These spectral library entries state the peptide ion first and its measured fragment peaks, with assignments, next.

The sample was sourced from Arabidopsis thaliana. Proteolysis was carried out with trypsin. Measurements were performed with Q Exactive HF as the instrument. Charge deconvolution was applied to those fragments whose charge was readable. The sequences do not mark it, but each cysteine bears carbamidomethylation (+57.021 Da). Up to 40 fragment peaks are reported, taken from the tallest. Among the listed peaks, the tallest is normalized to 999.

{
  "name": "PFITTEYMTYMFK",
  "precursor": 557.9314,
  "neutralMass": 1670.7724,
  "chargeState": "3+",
  "ions": [[120.0810,168,"imm(F)"],[129.1022,115,"y1-H2O"],[130.0863,72,"y1-NH3"],[136.0757,999,"imm(Y)"],[147.1128,145,"y1"],[175.0872,74],[199.1804,160],[217.1338,206,"a2"],[219.1126,84],[227.1028,225],[227.1753,76],[237.1231,98,"int(TY-CO)"],[245.1285,364,"b2"],[265.1179,185,"int(TY)"],[267.1160,125,"int(YM-CO)"],[294.1810,406,"y2"],[295.1110,71,"int(YM)"],[298.1758,67],[326.1674,100],[358.2122,218,"b3"],[378.1476,97,"int(YMT-H2O)"],[396.1588,220,"int(YMT)"],[425.2205,271,"y3"],[441.2500,151,"b4-H2O"],[459.2605,125,"b4"],[524.2865,162],[542.2971,134,"b5-H2O"],[588.2859,247,"y4"],[591.2928,140],[671.3379,181,"b6-H2O"],[689.3373,820],[704.3784,86],[759.4451,73],[781.3864,81],[791.4070,344],[820.3723,386,"y6"],[852.4083,87,"b7"],[888.4864,78],[890.4800,77],[983.4355,155]]
}
P(correct): 99%

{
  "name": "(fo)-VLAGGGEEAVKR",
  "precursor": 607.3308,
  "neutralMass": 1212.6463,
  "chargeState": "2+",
  "ions": [[86.0969,286,"imm(L/I)"],[175.1188,62,"y1"],[213.1598,51,"a2"],[241.1543,575,"b2"],[296.1716,29],[303.2130,28,"y2"],[312.1913,187,"b3"],[338.7148,21],[343.7079,11],[352.7122,31],[369.2111,57,"b4"],[394.7171,23,"y7++"],[409.2556,51],[426.2341,28,"b5"],[451.8002,10],[473.3184,44,"y4"],[483.2542,10,"b6"],[591.3379,18],[602.3588,36,"y5"],[704.4073,15],[731.4020,22,"y6"],[788.4229,76,"y7"],[821.3823,11],[845.4468,274,"y8"],[892.4188,17],[902.4672,847,"y9"],[973.2883,10],[973.5040,649,"y10"],[1086.5848,90,"y11"],[1195.6395,145],[1213.6525,999,"precursor"]]
}
P(correct): 90%